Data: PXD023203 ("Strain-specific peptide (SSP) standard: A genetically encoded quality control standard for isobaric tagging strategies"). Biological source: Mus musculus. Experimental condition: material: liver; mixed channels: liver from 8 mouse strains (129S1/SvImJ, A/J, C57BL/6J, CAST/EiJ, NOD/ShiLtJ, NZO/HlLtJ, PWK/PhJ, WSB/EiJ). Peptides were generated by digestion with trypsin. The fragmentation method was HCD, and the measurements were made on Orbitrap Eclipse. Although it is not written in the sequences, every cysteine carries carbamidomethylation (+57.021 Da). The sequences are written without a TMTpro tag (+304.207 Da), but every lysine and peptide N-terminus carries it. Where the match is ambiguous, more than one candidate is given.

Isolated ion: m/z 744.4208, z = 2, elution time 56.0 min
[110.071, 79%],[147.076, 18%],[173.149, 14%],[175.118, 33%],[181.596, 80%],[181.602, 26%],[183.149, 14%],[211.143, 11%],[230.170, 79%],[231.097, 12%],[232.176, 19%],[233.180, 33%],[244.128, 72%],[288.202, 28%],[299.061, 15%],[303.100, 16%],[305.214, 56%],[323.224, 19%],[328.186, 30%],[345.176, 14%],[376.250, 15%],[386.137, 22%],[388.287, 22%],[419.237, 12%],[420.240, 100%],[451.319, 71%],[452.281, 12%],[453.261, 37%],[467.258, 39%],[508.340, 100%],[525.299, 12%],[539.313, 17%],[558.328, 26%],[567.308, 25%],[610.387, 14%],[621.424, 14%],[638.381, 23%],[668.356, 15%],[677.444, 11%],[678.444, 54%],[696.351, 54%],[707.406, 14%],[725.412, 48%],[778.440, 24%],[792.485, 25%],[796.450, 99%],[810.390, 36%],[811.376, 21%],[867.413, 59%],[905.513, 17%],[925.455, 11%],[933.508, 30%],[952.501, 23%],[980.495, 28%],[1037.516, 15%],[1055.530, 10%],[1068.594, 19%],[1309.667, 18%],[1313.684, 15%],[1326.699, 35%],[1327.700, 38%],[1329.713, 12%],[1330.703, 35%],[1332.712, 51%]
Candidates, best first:
1. DFENGIGK (99%)
Calculated monoisotopic mass: 1486.8277 Da | Matched intensity: 35% | Bond coverage: 7 of 7 | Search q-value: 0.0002 | Source protein: Carnitine O-palmitoyltransferase 2, mitochondrial (Cpt2, P52825) | Residues whose order the peaks leave open: none
Annotated peaks:
  305.214 whole tag
  420.240 b1
  451.319 y1
  508.340 y2
  539.313 a2
  567.308 b2
  621.424 y3
  668.356 a3
  678.444 y4
  696.351 b3
  792.485 y5
  810.390 b4
  867.413 b5
  952.501 a6
  980.495 b6
  1037.516 b7
  1068.594 y7